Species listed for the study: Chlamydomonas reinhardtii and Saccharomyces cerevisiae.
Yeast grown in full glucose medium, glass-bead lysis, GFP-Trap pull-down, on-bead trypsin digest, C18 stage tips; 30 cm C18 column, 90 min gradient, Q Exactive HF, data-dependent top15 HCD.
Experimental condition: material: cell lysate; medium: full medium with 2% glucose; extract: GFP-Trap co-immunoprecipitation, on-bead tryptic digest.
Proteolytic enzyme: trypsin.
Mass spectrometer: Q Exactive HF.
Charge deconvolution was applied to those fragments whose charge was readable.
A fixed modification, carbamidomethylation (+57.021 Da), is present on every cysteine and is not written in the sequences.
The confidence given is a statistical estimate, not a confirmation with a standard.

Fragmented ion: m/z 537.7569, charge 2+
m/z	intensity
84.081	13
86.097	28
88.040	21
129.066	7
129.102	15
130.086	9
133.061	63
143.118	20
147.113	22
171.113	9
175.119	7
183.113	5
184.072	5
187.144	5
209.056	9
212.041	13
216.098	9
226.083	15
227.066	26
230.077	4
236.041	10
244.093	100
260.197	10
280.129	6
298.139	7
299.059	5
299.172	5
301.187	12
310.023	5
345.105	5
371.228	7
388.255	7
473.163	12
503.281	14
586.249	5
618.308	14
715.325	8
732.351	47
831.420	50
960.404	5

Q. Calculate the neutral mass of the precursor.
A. 1073.499 Da, i.e. (m/z − 1.00728) × 2.

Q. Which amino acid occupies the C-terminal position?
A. Lysine [K].

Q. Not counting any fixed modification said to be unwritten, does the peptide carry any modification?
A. No modification to report.

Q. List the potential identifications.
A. DQVNDDQLK 99%

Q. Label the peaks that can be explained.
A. y1+ +K at 147.113; y2+ +L at 260.197; y3+ +Q at 388.255; y4+ +D at 503.281; y5+ +D at 618.308; y6+ +N at 732.351; y7+ +V at 831.420; b2+ +DQ at 244.093; y1-H2O+ at 129.102; y1-NH3+ at 130.086; y3-NH3+ at 371.228; y6-NH3+ at 715.325; b2-H2O+ at 226.083; b2-NH3+ at 227.066; a1+ at 88.040; a2+ at 216.098; ND internal at 230.077; NDD internal at 345.105; NDDQ internal at 473.163; immonium K-NH3 at 84.081; immonium L/I at 86.097